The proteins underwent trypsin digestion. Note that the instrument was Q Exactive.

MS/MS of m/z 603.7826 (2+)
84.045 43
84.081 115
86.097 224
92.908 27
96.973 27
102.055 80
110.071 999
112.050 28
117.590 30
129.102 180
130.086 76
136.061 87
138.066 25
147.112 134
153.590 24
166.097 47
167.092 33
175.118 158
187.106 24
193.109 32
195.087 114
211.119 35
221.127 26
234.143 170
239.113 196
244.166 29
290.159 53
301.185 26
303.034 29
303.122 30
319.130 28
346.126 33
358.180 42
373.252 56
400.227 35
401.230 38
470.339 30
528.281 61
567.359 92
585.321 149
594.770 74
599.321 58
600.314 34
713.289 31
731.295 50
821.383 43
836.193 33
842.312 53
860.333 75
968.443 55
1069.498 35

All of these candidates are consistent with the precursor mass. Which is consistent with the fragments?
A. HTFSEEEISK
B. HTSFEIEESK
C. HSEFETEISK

Choice A (HTFSEEEISK). Matched b and y ions by option: 8 for A, 6 for B and 5 for C.

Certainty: 99%
Assigned peaks:
147.112	y1
234.143	y2
821.383	y7
968.443	y8
1069.498	y9
239.113	b2
731.295	b6
860.333	b7
129.102	y1-H2O
130.086	y1-NH3
713.289	b6-H2O
211.119	a2
84.045	imm E-H2O
84.081	imm K-NH3
86.097	imm L/I
102.055	imm E
110.071	imm H